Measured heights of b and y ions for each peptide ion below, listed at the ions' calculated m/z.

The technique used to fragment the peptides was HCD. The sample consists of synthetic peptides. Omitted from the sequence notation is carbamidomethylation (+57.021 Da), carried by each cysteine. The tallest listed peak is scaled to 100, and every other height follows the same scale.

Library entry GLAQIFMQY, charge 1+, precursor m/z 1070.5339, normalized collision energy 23
{761.401, 100%} b7
{889.460, 99%} b8
{630.361, 72%} b6
{483.293, 57%} b5
{588.249, 30%} y4
{370.208, 23%} b4
{701.333, 22%} y5
{829.391, 13%} y6
{310.140, 12%} y2
{900.428, 10%} y7
{441.180, 9%} y3
{242.150, 4%} b3
{171.113, 1%} b2

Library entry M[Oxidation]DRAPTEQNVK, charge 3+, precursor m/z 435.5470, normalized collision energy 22
{408.217, 100%} y7++
{490.208, 26%} b4
{617.325, 24%} y5
{488.283, 18%} y4
{579.299, 17%} y10++
{344.658, 13%} b6++
{718.373, 13%} y6
{294.134, 8%} b5++
{245.608, 6%} b4++
{147.113, 6%} y1
{521.786, 5%} y9++
{360.224, 4%} y3
{409.179, 4%} b7++
{688.308, 3%} b6
{530.230, 3%} b9++
{815.426, 2%} y7
{473.208, 2%} b8++
{309.166, 2%} y5++
{419.171, 2%} b3
{246.181, 2%} y2
{244.645, 2%} y4++
{263.070, 1%} b2
{210.089, 1%} b3++
{817.351, 1%} b7
{443.735, 1%} y8++
{587.261, 1%} b5
{1059.452, 1%} b9
{945.409, 1%} b8
{886.463, 1%} y8

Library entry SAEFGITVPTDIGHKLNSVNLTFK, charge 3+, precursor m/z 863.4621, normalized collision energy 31
{892.489, 100%} y16++
{992.547, 51%} y18++
{288.119, 39%} b3
{1077.599, 28%} y20++
{159.076, 25%} b2
{942.023, 20%} y17++
{492.209, 14%} b5
{1049.089, 13%} y19++
{1151.134, 13%} y21++
{294.181, 9%} y2
{395.229, 8%} y3
{735.925, 8%} y13++
{1357.759, 8%} y12
{147.113, 7%} y1
{1035.583, 6%} y9
{1163.678, 6%} y10
{922.499, 6%} y8
{984.015, 6%} b19++
{605.293, 5%} b6
{1783.970, 4%} y16
{706.341, 4%} b7
{622.356, 3%} y5

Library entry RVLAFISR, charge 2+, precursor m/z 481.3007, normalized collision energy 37
{175.119, 100%} y1
{587.366, 100%} b5
{706.425, 73%} y6
{805.493, 61%} y7
{440.298, 40%} b4
{593.341, 35%} y5
{700.450, 28%} b6
{787.482, 20%} b7
{522.303, 18%} y4
{262.151, 12%} y2
{375.235, 7%} y3
{369.261, 6%} b3
{256.177, 5%} b2
{294.187, 2%} b5++
{394.245, 1%} b7++
{220.653, 1%} b4++

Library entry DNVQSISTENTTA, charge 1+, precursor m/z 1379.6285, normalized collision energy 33
{230.077, 100%} b2
{329.146, 100%} b3
{544.236, 57%} b5
{457.204, 36%} b4
{657.320, 14%} b6
{744.352, 7%} b7
{723.316, 6%} y7
{406.193, 4%} y4
{191.103, 4%} y2
{535.236, 4%} y5
{636.284, 3%} y6
{292.150, 2%} y3
{974.443, 2%} b9

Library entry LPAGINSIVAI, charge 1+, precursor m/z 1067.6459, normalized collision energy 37
{339.203, 100%} b4
{653.362, 24%} b7
{452.287, 20%} b5
{211.144, 19%} b2
{566.330, 13%} b6
{282.181, 11%} b3
{766.446, 3%} b8
{203.139, 2%} y2
{132.102, 1%} y1

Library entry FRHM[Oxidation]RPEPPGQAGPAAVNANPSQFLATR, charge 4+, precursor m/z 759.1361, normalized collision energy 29
{919.500, 100%} y8
{739.359, 83%} b13++
{858.923, 70%} b16++
{823.404, 41%} b15++
{908.457, 35%} b17++
{460.253, 31%} y8++
{667.667, 29%} b19+++
{1033.542, 28%} y9
{1058.019, 23%} b20++
{493.242, 23%} b13+++
{822.447, 19%} y7
{965.479, 19%} b18++
{735.415, 19%} y6
{549.272, 18%} b15+++
{1000.997, 16%} b19++
{175.119, 16%} y1
{525.593, 15%} b14+++
{607.356, 14%} y5
{675.330, 11%} b11++
{347.204, 11%} y3
{710.849, 10%} b12++
{1104.580, 10%} y10
{474.235, 8%} b12+++
{572.951, 8%} b16+++
{276.167, 7%} y2
{643.988, 5%} b18+++

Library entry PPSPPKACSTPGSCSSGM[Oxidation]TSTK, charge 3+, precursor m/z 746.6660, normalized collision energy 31
{608.253, 100%} y12++
{1215.498, 40%} y12
{1023.493, 33%} b10
{814.361, 17%} y8
{978.927, 17%} y19++
{974.392, 12%} y9
{1118.445, 12%} y11
{282.145, 11%} b3
{727.329, 11%} y7
{1070.969, 9%} y21++
{1061.424, 9%} y10
{640.297, 8%} y6
{1022.443, 8%} y20++
{512.250, 7%} b10++
{658.776, 7%} y13++
{195.113, 6%} b2
{436.240, 5%} y4
{604.345, 5%} b6
{248.160, 4%} y2
{147.113, 4%} y1
{335.193, 4%} y3
{712.818, 4%} b14++
{922.445, 3%} b9
{632.803, 3%} b13++
{476.250, 3%} b5
{589.287, 3%} b12++
{675.382, 3%} b7
{1859.793, 3%} y18
{418.210, 2%} b8++
{461.726, 2%} b9++
{487.700, 2%} y9++

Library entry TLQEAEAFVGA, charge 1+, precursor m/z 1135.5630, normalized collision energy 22
{989.494, 100%} b9
{890.425, 71%} b8
{743.357, 35%} b7
{1046.515, 18%} b10
{672.320, 15%} b6
{543.277, 5%} b5
{921.431, 3%} y9
{664.330, 3%} y7
{593.293, 2%} y6
{472.240, 2%} b4
{793.373, 2%} y8
{343.198, 2%} b3

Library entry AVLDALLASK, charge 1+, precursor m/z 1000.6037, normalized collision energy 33
{470.261, 100%} b5
{583.345, 70%} b6
{418.266, 50%} y4
{399.224, 31%} b4
{305.182, 25%} y3
{531.350, 22%} y5
{602.387, 20%} y6
{696.429, 19%} b7
{234.145, 16%} y2
{171.113, 13%} b2
{717.414, 10%} y7
{830.498, 9%} y8
{284.197, 9%} b3
{767.466, 6%} b8
{147.113, 5%} y1
{854.498, 1%} b9
{929.567, 1%} y9